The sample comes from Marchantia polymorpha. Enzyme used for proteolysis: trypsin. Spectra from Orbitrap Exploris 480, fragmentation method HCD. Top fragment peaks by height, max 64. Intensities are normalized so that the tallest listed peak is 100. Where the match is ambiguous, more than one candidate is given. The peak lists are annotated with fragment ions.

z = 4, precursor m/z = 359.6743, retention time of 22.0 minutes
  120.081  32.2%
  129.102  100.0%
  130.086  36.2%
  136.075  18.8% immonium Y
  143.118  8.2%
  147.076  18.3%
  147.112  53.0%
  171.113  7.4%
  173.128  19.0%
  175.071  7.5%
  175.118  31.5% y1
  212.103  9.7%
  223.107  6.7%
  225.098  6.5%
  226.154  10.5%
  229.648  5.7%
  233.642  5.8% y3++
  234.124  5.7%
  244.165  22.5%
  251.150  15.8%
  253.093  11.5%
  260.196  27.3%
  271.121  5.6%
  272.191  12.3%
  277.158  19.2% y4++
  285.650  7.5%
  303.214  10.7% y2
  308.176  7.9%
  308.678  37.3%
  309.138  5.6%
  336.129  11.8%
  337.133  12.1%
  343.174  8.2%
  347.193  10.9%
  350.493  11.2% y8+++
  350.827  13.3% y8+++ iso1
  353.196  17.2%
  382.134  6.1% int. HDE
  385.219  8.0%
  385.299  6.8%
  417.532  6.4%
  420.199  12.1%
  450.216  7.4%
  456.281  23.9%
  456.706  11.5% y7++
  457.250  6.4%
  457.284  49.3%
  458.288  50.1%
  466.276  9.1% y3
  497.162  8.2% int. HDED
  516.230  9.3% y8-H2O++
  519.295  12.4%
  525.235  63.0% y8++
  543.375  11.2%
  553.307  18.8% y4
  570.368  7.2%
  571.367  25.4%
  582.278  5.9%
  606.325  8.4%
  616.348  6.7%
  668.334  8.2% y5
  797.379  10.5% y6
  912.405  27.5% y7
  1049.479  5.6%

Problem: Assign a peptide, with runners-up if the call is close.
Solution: VSSIHDEDSYKR
Confidence: secure
Also possible: nothing close

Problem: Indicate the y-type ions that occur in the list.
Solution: y1, y2, y3, y4, y5, y6, y7 and y8.

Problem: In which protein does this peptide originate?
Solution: IST1-like protein (AXG93_2528s1700, A0A176WPP9), residues 744 to 755; it is shared, with other genes numbering 1.